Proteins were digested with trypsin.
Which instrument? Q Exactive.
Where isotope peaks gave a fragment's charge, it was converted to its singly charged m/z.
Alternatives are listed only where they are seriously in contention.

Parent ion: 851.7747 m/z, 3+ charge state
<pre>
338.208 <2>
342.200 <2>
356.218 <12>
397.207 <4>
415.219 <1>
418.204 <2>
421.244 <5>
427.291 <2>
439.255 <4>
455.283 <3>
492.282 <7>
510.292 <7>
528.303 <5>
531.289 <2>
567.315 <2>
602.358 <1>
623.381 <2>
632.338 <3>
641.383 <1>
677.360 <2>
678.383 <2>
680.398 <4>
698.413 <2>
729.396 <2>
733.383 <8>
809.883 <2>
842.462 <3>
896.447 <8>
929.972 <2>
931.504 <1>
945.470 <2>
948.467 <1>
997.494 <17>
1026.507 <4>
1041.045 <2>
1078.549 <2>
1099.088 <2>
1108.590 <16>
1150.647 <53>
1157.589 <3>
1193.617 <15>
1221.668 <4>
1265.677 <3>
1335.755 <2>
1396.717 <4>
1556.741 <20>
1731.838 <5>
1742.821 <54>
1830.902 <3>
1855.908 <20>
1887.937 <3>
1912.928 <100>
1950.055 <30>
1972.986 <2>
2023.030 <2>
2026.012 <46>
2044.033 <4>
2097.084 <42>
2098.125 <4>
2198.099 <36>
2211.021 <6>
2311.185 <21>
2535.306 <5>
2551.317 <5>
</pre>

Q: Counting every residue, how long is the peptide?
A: It has 22 residues.

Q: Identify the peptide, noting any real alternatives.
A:
#1 EILTALGLWC(cam)MDPAASRPLPWR - 99%

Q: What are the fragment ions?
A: 338.208 is b3-H2O; 356.218 is b3; 439.255 is b4-H2O; 510.292 is b5-H2O; 528.303 is b5; 567.315 is y10-NH3++; 623.381 is b6-H2O; 641.383 is b6; 680.398 is b7-H2O; 698.413 is b7; 1150.647 is y10; 1265.677 is y11; 1396.717 is y12; 1556.741 is y13; 1742.821 is y14; 1855.908 is y15; 1912.928 is y16; 2026.012 is y17; 2198.099 is y19; 2311.185 is y20